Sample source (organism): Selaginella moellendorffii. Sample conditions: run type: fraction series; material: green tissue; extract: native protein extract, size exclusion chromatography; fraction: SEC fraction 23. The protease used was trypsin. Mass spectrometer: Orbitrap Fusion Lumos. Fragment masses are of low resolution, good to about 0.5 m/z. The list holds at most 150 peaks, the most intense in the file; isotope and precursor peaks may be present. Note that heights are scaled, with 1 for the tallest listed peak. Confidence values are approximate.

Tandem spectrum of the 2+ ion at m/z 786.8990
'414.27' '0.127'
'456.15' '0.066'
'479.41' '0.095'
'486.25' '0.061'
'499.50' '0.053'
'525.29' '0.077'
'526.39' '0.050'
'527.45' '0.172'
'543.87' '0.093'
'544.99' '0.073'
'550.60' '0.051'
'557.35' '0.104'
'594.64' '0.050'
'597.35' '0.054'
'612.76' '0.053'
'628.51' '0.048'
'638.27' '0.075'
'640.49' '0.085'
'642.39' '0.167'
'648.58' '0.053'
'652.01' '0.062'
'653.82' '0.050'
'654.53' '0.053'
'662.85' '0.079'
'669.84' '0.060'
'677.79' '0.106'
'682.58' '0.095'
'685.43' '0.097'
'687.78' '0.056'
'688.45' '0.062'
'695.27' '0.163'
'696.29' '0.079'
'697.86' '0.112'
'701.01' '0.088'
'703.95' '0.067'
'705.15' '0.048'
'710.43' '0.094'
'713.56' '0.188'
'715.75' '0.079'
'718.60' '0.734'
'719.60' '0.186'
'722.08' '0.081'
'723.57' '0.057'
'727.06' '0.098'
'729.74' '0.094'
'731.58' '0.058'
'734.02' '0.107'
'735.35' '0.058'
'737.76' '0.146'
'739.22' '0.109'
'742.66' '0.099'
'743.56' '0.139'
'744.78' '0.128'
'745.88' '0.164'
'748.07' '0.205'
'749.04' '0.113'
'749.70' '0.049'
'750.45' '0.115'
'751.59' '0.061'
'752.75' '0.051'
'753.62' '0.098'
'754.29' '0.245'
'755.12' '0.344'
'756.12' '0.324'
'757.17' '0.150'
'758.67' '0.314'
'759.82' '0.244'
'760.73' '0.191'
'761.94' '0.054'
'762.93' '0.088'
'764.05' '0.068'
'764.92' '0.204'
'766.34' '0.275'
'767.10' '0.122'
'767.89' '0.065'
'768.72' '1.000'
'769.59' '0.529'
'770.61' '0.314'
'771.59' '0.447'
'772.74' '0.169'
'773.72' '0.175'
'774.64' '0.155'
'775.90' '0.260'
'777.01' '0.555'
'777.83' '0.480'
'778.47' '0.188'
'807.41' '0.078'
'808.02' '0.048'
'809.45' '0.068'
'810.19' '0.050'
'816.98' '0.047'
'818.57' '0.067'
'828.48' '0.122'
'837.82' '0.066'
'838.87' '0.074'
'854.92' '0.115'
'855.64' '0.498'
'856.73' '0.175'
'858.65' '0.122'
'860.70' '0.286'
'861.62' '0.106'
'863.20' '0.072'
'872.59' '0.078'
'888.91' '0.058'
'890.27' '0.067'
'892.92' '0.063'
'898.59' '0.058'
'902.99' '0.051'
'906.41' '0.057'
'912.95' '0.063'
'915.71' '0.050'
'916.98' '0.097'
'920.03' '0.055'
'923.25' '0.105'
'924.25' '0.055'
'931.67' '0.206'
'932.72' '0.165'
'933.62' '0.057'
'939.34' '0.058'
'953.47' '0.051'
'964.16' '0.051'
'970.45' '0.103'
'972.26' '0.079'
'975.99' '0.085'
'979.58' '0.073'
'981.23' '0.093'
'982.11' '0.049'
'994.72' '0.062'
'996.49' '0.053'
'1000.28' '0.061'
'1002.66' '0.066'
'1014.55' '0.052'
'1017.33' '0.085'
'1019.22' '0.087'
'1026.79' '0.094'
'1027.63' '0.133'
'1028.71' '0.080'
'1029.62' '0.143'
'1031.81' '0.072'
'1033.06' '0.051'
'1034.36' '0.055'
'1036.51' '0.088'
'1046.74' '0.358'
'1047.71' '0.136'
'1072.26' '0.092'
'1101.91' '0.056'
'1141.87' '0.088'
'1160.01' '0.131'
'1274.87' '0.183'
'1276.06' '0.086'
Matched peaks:
479.41 y5
550.60 y6
718.60 y8
860.70 y10
931.67 y11
1046.74 y12
1274.87 y14
414.27 b5
527.45 b6
642.39 b7
713.56 b8
855.64 b10
499.50 a6
719.60 y8 isotope
856.73 b10 isotope
861.62 y10 isotope
1047.71 y12 isotope
1276.06 y14 isotope
Assignment: AAGVDLDAAAPAASSGTK (very likely)
Calculated monoisotopic mass: 1571.7791 Da | Error: +2.8 ppm | Share of listed intensity explained: 20% | Cleavages seen: 8 of 17 | Protein: Thylakoid membrane protein slr0575 (SELMODRAFT_132544, D8T5S7) | Species: Selaginella moellendorffii | Order not shown by the fragments: A1-V4, P11-A12, S14-K18